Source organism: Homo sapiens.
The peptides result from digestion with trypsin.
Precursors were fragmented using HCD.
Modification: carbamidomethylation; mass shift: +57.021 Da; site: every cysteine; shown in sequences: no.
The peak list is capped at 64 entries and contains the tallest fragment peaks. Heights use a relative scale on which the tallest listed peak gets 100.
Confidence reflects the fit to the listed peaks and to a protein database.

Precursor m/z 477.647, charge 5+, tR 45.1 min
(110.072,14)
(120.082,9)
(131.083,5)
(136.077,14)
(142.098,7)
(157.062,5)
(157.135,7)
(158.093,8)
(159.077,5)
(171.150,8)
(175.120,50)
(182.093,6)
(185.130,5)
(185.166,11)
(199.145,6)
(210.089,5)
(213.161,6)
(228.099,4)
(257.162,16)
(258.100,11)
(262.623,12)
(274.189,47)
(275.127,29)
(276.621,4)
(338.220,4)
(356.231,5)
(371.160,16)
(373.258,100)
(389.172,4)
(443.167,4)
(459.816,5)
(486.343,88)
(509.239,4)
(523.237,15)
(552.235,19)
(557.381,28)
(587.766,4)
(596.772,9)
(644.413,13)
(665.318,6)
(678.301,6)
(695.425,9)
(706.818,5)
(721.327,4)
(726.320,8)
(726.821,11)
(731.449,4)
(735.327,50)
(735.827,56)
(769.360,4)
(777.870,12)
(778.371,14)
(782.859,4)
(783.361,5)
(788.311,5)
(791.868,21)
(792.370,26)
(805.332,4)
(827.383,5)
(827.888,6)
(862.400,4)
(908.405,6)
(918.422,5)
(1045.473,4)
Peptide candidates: {"HHNYLQN(deam)HFYGGLASSALVVR": "weak, 60%", "HHNYLQ(deam)NHFYGGLASSALVVR": "weak, 40%"}
Source protein: Amine oxidase [copper-containing] 2 (AOC2, O75106) | Residues: 437-457 | Precursor neutral mass: 2383.199 Da
Fragment annotation (best match): 110.072: H immonium, 120.082: F immonium, 131.083: int AS-CO, 136.077: Y immonium, 157.135: int LA-CO, 158.093: y1-NH3+, 159.077: int AS, 171.150: int VV-CO, 175.120: y1+, 185.130: int LA, 185.166: int LV-CO, 199.145: int VV, 213.161: int LV, 257.162: y2-NH3+, 274.189: y2+, 275.127: b2+, 276.621: b4++, 356.231: y3-NH3+, 371.160: b3-H2O+, 373.258: y3+, 389.172: b3+, 486.343: y4+, 523.237: b8++, 552.235: b4+, 557.381: y5+, 587.766: b9-H2O++, 596.772: b9++, 644.413: y6+, 665.318: b5+, 678.301: b10++, 706.818: b11++, 726.320: b12-H2O++, 726.821: b12-H2O++ iso1, 731.449: y7+, 735.327: b12++, 735.827: b12++ iso1, 782.859: b13-H2O++, 783.361: b13-NH3++, 791.868: b13++, 792.370: b13++ iso1, 827.383: b14++, 827.888: b14++ iso1, 908.405: b7+, 1045.473: b8+